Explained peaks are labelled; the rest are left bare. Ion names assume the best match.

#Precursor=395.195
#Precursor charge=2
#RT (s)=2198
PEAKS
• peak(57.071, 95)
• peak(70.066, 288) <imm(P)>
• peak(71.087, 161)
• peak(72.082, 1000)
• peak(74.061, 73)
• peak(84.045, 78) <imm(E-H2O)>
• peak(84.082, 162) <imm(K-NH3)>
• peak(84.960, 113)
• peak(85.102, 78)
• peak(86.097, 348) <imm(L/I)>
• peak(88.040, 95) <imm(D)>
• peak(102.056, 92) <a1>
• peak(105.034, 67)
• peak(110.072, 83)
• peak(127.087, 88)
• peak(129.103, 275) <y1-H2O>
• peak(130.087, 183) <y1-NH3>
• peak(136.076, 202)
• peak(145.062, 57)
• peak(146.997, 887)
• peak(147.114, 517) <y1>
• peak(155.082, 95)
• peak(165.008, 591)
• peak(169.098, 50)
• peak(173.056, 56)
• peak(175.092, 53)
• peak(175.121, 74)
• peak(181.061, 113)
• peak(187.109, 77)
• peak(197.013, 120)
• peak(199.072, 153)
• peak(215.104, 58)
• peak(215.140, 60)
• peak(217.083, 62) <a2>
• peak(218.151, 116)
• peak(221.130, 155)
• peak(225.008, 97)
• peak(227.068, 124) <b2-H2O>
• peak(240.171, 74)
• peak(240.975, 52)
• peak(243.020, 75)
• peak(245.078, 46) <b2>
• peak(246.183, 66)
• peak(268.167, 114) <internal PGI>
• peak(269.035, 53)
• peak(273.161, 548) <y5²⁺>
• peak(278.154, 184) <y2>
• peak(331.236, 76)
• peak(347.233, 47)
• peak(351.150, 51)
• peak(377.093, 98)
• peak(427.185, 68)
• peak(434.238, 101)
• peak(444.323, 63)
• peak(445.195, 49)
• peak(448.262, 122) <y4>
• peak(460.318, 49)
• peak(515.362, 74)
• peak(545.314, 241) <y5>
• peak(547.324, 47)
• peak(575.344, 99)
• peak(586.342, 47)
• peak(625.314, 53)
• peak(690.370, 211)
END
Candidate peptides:
#1 EDPGIMK	0.90
PTMs: none; Theoretical neutral mass: 788.3738 Da; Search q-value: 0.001
Probably co-isolated: VDDLTVK/2 at m/z 395.22, with b2 at 215.104; y2 at 246.183; y3 at 347.233; y4 at 460.318; y5 at 575.344; y6 at 690.370

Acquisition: Proteolytic enzyme: trypsin. Source instrument: Q Exactive.